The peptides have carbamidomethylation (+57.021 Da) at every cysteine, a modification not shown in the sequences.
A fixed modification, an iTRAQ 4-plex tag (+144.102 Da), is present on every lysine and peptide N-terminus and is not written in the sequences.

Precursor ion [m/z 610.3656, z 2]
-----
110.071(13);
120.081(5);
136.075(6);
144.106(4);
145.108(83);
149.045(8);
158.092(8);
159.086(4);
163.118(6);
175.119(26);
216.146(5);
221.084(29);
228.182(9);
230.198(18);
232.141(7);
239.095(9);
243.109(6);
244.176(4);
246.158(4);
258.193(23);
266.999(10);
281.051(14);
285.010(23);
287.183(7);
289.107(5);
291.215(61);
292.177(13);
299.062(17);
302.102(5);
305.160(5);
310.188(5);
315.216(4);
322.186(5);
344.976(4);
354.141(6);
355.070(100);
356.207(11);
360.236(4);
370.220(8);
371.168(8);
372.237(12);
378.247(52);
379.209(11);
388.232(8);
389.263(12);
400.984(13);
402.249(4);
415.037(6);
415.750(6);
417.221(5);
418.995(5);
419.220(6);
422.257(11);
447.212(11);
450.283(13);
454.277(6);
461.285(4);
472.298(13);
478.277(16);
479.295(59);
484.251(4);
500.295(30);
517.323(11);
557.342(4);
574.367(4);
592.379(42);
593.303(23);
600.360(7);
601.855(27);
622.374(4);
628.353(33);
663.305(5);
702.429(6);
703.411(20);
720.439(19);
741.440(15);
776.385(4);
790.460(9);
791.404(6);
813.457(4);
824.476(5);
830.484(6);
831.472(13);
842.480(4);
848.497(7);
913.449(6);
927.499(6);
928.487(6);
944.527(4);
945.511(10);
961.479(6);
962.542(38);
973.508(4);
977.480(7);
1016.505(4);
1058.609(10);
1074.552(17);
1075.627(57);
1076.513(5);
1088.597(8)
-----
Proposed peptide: LNQQLTSK
Certainty: confident
Modified residues: only the fixed ones
Elemental formula: C47[13C]6H94N14[15N]2O16
Theoretical neutral mass: 1218.7176 Da
Intensity explained: 47%
Backbone bonds with an ion: 7 of 7
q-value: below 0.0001
Protein: Golgb1 protein (Golgb1, B2RWW2)
Residues the ladder does not order: none
Fragment matches: 291.215 (y1), 378.247 (y2), 479.295 (y3), 592.379 (y4), 720.439 (y5), 848.497 (y6), 962.542 (y7), 258.193 (b1), 372.237 (b2), 500.295 (b3), 628.353 (b4), 741.440 (b5), 842.480 (b6), 360.236 (y2-H2O), 461.285 (y3-H2O), 574.367 (y4-H2O), 702.429 (y5-H2O), 703.411 (y5-NH3), 830.484 (y6-H2O), 831.472 (y6-NH3), 415.750 (y6-H2O++), 944.527 (y7-H2O), 945.511 (y7-NH3), 824.476 (b6-H2O), 230.198 (a1), 472.298 (a3), 600.360 (a4), 601.855 (prec-NH3++), 371.168 (NQQ internal), 484.251 (NQQL internal), 145.108 (whole tag)

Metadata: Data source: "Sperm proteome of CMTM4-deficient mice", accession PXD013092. The material is from Mus musculus. Experimental condition: material: sperm; itraq mix: Cmtm4 knockout and wild type. Protein cleavage by trypsin. Acquisition was done on Q Exactive.